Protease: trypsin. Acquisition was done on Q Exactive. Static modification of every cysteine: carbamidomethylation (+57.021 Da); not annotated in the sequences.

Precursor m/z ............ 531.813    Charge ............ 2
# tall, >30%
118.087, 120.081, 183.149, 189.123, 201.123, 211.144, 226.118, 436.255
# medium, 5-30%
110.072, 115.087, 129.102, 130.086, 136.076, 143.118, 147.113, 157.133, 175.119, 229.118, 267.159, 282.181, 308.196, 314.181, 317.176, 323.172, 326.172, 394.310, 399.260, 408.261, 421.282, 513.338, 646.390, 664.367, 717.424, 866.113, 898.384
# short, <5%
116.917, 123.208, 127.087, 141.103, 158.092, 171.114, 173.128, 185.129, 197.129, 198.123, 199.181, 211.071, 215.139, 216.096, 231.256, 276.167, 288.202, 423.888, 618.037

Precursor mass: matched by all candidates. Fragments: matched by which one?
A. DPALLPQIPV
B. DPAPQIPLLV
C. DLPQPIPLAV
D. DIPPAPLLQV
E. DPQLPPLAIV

It's C: DLPQPIPLAV. b and y ions with a match: 2 for A, 1 for B, 6 for C, 3 for D and 1 for E.

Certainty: firm
Fragment ions: {"436.255": "internal LPQP", "201.123": "a2+", "189.123": "y2+", "118.087": "y1+", "282.181": "internal PLA", "646.390": "internal PQPIPL", "399.260": "y4+", "323.172": "internal PQP", "229.118": "b2+", "421.282": "internal PIPL", "326.172": "b3+", "308.196": "internal PIP", "664.367": "b6+", "171.114": "y2-H2O+"}